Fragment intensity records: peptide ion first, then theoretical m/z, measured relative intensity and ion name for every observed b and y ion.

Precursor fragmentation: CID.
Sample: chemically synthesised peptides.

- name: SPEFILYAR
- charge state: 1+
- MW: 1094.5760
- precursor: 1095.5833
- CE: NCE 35
(314.135,3.0%) = b(3)
(409.219,4.0%) = y(3)
(461.203,14.0%) = b(4)
(522.303,3.0%) = y(4)
(574.287,22.0%) = b(5)
(635.388,4.0%) = y(5)
(687.371,19.0%) = b(6)
(782.456,100.0%) = y(6)
(850.435,10.0%) = b(7)
(911.499,25.0%) = y(7)
(921.472,8.0%) = b(8)
(1008.551,6.0%) = y(8)

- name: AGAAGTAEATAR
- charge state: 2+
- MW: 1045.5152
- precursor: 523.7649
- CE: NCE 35
(175.119,3.0%) = y(1)
(200.103,16.0%) = b(3)
(246.156,11.0%) = y(2)
(271.140,25.0%) = b(4)
(328.162,13.0%) = b(5)
(347.204,19.0%) = y(3)
(418.241,26.0%) = y(4)
(424.217,8.0%) = y(9)++
(429.209,12.0%) = b(6)
(459.736,19.0%) = y(10)++
(488.246,5.0%) = y(11)++
(500.246,13.0%) = b(7)
(547.283,47.0%) = y(5)
(618.321,70.0%) = y(6)
(629.289,10.0%) = b(8)
(700.326,10.0%) = b(9)
(719.368,40.0%) = y(7)
(776.390,100.0%) = y(8)
(801.374,7.0%) = b(10)
(847.427,20.0%) = y(9)
(872.411,3.0%) = b(11)
(918.464,1.0%) = y(10)

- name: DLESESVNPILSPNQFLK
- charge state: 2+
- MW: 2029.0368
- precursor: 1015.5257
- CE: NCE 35
(407.265,2.0%) = y(3)
(574.235,2.0%) = b(5)
(661.268,2.0%) = b(6)
(746.420,34.0%) = y(6)
(760.336,5.0%) = b(7)
(833.452,100.0%) = y(7)
(836.949,3.0%) = y(15)++
(874.379,8.0%) = b(8)
(901.470,2.0%) = y(16)++
(946.536,20.0%) = y(8)
(1059.620,2.0%) = y(9)
(1084.516,6.0%) = b(10)
(1156.672,45.0%) = y(10)
(1197.600,25.0%) = b(11)
(1270.715,32.0%) = y(11)
(1284.632,9.0%) = b(12)
(1369.784,3.0%) = y(12)
(1456.816,4.0%) = y(13)
(1623.786,1.0%) = b(15)
(1883.938,2.0%) = b(17)

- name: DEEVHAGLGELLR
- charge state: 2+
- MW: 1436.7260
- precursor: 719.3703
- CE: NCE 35
(245.077,14.5%) = b(2)
(288.203,1.4%) = y(2)
(341.146,1.4%) = b(6)++
(374.119,23.2%) = b(3)
(379.232,5.8%) = y(7)++
(401.287,13.0%) = y(3)
(426.198,1.4%) = b(8)++
(454.709,2.9%) = b(9)++
(473.188,10.1%) = b(4)
(483.280,43.5%) = y(9)++
(519.230,2.9%) = b(10)++
(530.330,8.7%) = y(4)
(532.814,21.7%) = y(10)++
(575.772,4.3%) = b(11)++
(587.351,43.5%) = y(5)
(597.336,14.5%) = y(11)++
(610.247,37.7%) = b(5)
(661.857,43.5%) = y(12)++
(681.284,44.9%) = b(6)
(700.435,24.6%) = y(6)
(738.305,5.8%) = b(7)
(757.457,100.0%) = y(7)
(828.494,100.0%) = y(8)
(851.389,17.4%) = b(8)
(908.411,5.8%) = b(9)
(965.553,85.5%) = y(9)
(1037.453,7.2%) = b(10)
(1064.621,10.1%) = y(10)
(1150.537,5.8%) = b(11)
(1193.664,4.3%) = y(11)
(1263.622,7.2%) = b(12)

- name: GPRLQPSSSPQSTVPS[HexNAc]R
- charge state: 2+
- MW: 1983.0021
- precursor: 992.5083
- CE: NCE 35
(311.183,8.0%) = b(3)
(424.267,8.0%) = b(4)
(465.230,1.0%) = y(2)
(537.775,2.0%) = y(8)++
(552.325,22.0%) = b(5)
(562.283,39.0%) = y(3)
(568.296,2.0%) = b(11)++
(611.812,1.0%) = b(12)++
(649.378,2.0%) = b(6)
(661.352,10.0%) = y(4)
(662.336,2.0%) = b(13)++
(668.323,1.0%) = y(11)++
(711.870,5.0%) = b(14)++
(736.410,10.0%) = b(7)
(760.397,1.0%) = b(15)++
(762.399,9.0%) = y(5)
(823.442,8.0%) = b(8)
(837.421,3.0%) = y(14)++
(849.431,12.0%) = y(6)
(910.474,22.0%) = b(9)
(915.471,52.0%) = y(15)++
(963.998,6.0%) = y(16)++
(977.490,50.0%) = y(7)
(1007.527,2.0%) = b(10)
(1074.543,38.0%) = y(8)
(1135.585,12.0%) = b(11)
(1161.575,14.0%) = y(9)
(1222.617,6.0%) = b(12)
(1248.607,11.0%) = y(10)
(1323.665,14.0%) = b(13)
(1335.639,4.0%) = y(11)
(1422.734,100.0%) = b(14)
(1432.691,82.0%) = y(12)
(1519.786,2.0%) = b(15)
(1560.750,8.0%) = y(13)
(1673.834,22.0%) = y(14)
(1809.898,11.0%) = b(16)

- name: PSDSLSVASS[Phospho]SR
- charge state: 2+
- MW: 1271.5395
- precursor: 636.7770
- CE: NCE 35
(262.151,6.0%) = y(2)
(300.119,9.0%) = b(3)
(387.151,3.0%) = b(4)
(429.149,4.0%) = y(3)
(487.221,1.0%) = y(9)++
(500.235,10.0%) = b(5)
(516.181,5.0%) = y(4)
(587.219,100.0%) = y(5)
(588.251,26.0%) = y(11)++
(686.287,12.0%) = y(6)
(757.373,11.0%) = b(8)
(773.319,20.0%) = y(7)
(844.405,2.0%) = b(9)
(886.403,3.0%) = y(8)
(973.435,3.0%) = y(9)
(1088.462,3.0%) = y(10)

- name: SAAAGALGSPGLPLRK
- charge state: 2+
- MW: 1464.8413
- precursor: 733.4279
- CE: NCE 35
(230.114,3.0%) = b(3)
(301.151,2.0%) = b(4)
(303.214,2.0%) = y(2)
(358.172,3.0%) = b(5)
(416.298,2.0%) = y(3)
(429.209,13.0%) = b(6)
(513.351,68.0%) = y(4)
(519.327,3.0%) = y(10)++
(542.293,8.0%) = b(7)
(554.846,5.0%) = y(11)++
(583.356,15.0%) = y(12)++
(599.315,5.0%) = b(8)
(618.875,30.0%) = y(13)++
(626.435,9.0%) = y(5)
(654.393,17.0%) = y(14)++
(660.375,2.0%) = b(15)++
(683.456,6.0%) = y(6)
(686.347,10.0%) = b(9)
(689.912,3.0%) = y(15)++
(780.509,86.0%) = y(7)
(783.400,1.0%) = b(10)
(840.421,3.0%) = b(11)
(867.541,23.0%) = y(8)
(924.562,100.0%) = y(9)
(953.505,13.0%) = b(12)
(1037.647,43.0%) = y(10)
(1108.684,7.0%) = y(11)
(1163.642,1.0%) = b(14)
(1165.705,16.0%) = y(12)
(1236.742,4.0%) = y(13)
(1319.743,7.0%) = b(15)

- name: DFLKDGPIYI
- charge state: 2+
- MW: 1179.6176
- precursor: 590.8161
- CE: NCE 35
(263.103,24.0%) = b(2)
(295.165,67.0%) = y(2)
(376.187,23.0%) = b(3)
(403.226,6.0%) = y(7)++
(408.249,2.0%) = y(3)
(443.737,5.0%) = b(8)++
(459.768,18.0%) = y(8)++
(504.282,14.0%) = b(4)
(505.302,24.0%) = y(4)
(525.269,87.0%) = b(9)++
(562.324,20.0%) = y(5)
(619.309,6.0%) = b(5)
(676.330,17.0%) = b(6)
(677.350,18.0%) = y(6)
(773.383,1.0%) = b(7)
(805.445,40.0%) = y(7)
(886.467,100.0%) = b(8)
(918.529,42.0%) = y(8)
(1049.530,43.0%) = b(9)

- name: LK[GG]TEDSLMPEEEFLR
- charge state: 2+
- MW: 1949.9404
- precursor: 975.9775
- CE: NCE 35
(288.203,1.0%) = y(2)
(356.229,5.0%) = b(2)
(435.271,3.0%) = y(3)
(457.277,2.0%) = b(3)
(564.314,3.0%) = y(4)
(586.320,2.0%) = b(4)
(683.321,3.0%) = y(11)++
(693.357,4.0%) = y(5)
(694.324,2.0%) = b(11)++
(701.346,8.0%) = b(5)
(747.843,2.0%) = y(12)++
(788.378,6.0%) = b(6)
(798.367,1.0%) = y(13)++
(822.399,1.0%) = y(6)
(832.380,2.0%) = b(13)++
(901.463,19.0%) = b(7)
(919.452,100.0%) = y(7)
(1032.503,45.0%) = b(8)
(1050.492,24.0%) = y(8)
(1163.577,6.0%) = y(9)
(1250.609,9.0%) = y(10)
(1258.598,5.0%) = b(10)
(1365.635,6.0%) = y(11)
(1387.641,2.0%) = b(11)
(1494.678,3.0%) = y(12)
(1516.684,1.0%) = b(12)
(1595.726,10.0%) = y(13)
(1776.836,2.0%) = b(14)

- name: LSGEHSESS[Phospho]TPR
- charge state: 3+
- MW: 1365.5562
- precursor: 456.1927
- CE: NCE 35
(175.119,5.0%) = y(1)
(187.113,1.0%) = y(3)++
(201.123,19.0%) = b(2)
(258.145,2.0%) = b(3)
(262.627,3.0%) = b(5)++
(270.613,2.0%) = y(4)++
(272.172,5.0%) = y(2)
(306.143,2.0%) = b(6)++
(314.129,3.0%) = y(5)++
(370.664,6.0%) = b(7)++
(373.219,6.0%) = y(3)
(378.650,7.0%) = y(6)++
(387.187,4.0%) = b(4)
(414.180,9.0%) = b(8)++
(422.166,79.0%) = y(7)++
(490.695,5.0%) = y(8)++
(497.679,6.0%) = b(9)++
(524.246,5.0%) = b(5)
(540.218,5.0%) = y(4)
(555.217,8.0%) = y(9)++
(583.727,100.0%) = y(10)++
(596.730,4.0%) = b(11)++
(611.278,5.0%) = b(6)
(627.250,91.0%) = y(5)
(740.321,2.0%) = b(7)

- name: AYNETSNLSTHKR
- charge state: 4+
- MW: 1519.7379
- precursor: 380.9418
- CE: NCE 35
(147.429,1.5%) = y(3)+++
(175.119,2.9%) = y(1)
(235.108,10.3%) = b(2)
(271.164,2.9%) = y(4)++
(285.831,7.4%) = y(7)+++
(303.214,2.9%) = y(2)
(314.680,27.9%) = y(5)++
(349.151,10.3%) = b(3)
(371.222,20.6%) = y(6)++
(391.539,5.9%) = y(10)+++
(428.243,83.8%) = y(7)++
(429.553,22.1%) = y(11)+++
(440.273,22.1%) = y(3)
(471.759,100.0%) = y(8)++
(478.193,26.5%) = b(4)
(483.908,5.9%) = y(12)+++
(522.283,14.7%) = y(9)++
(579.241,4.4%) = b(5)

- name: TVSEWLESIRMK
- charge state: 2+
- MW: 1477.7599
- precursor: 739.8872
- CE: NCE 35
(278.153,4.0%) = y(2)
(288.155,4.0%) = b(3)
(382.210,2.0%) = y(6)++
(417.198,5.0%) = b(4)
(434.254,22.0%) = y(3)
(438.752,2.0%) = y(7)++
(531.792,10.0%) = y(8)++
(547.338,12.0%) = y(4)
(596.313,14.0%) = y(9)++
(601.314,5.0%) = b(10)++
(603.277,8.0%) = b(5)
(634.370,42.0%) = y(5)
(639.829,100.0%) = y(10)++
(666.834,8.0%) = b(11)++
(689.363,9.0%) = y(11)++
(716.361,15.0%) = b(6)
(763.413,49.0%) = y(6)
(845.404,3.0%) = b(7)
(876.497,45.0%) = y(7)
(932.436,2.0%) = b(8)
(1045.520,5.0%) = b(9)
(1062.576,31.0%) = y(8)
(1191.619,9.0%) = y(9)
(1201.621,15.0%) = b(10)
(1278.651,27.0%) = y(10)
(1332.662,11.0%) = b(11)

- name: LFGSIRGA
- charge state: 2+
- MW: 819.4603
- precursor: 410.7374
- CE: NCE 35
(261.160,40.0%) = b(2)
(303.178,3.0%) = y(3)
(318.181,3.0%) = b(3)
(337.703,1.0%) = b(6)++
(354.195,4.0%) = y(7)++
(366.214,4.0%) = b(7)++
(405.213,1.0%) = b(4)
(416.262,3.0%) = y(4)
(503.294,4.0%) = y(5)
(560.315,100.0%) = y(6)
(674.398,1.0%) = b(6)
(707.383,7.0%) = y(7)

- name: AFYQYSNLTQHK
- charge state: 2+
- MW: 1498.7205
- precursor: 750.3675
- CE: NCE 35
(219.113,2.0%) = b(2)
(284.172,7.0%) = y(2)
(382.176,7.0%) = b(3)
(412.230,4.0%) = y(3)
(495.754,5.0%) = y(8)++
(510.235,6.0%) = b(4)
(513.278,27.0%) = y(4)
(559.783,11.0%) = y(9)++
(626.362,10.0%) = y(5)
(641.315,100.0%) = y(10)++
(673.298,12.0%) = b(5)
(677.315,1.0%) = b(11)++
(714.849,15.0%) = y(11)++
(740.405,14.0%) = y(6)
(760.330,1.0%) = b(6)
(827.437,59.0%) = y(7)
(874.373,2.0%) = b(7)
(987.457,13.0%) = b(8)
(990.500,70.0%) = y(8)
(1088.505,4.0%) = b(9)
(1118.559,17.0%) = y(9)
(1216.563,4.0%) = b(10)
(1281.622,8.0%) = y(10)
(1353.622,8.0%) = b(11)